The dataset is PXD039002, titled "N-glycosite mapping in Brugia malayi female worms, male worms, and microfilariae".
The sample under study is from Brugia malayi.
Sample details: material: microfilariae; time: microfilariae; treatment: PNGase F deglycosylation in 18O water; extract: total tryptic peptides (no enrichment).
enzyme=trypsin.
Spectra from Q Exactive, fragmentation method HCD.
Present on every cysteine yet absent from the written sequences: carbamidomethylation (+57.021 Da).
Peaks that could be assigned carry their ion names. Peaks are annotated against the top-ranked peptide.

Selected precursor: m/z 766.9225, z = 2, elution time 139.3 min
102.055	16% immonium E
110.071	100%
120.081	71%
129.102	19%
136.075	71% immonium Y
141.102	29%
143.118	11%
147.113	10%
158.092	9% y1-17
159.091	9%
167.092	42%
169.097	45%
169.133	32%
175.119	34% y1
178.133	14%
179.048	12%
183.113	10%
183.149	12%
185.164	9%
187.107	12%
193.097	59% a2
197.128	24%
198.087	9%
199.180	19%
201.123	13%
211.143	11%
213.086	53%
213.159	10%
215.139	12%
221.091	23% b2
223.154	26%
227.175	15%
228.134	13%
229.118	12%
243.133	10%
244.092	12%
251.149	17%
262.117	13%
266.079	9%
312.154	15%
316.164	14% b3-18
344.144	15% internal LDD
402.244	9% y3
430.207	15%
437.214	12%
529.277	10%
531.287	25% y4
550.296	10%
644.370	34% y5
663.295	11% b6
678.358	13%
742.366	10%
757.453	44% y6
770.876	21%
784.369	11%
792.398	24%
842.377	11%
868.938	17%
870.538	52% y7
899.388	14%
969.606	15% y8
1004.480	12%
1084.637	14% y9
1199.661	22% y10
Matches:
1) GYLDDVILLENLR (99%)
Molecular formula: C69H113N17O22
Intensity explained: 34%
Cleavages seen: 10 of 12
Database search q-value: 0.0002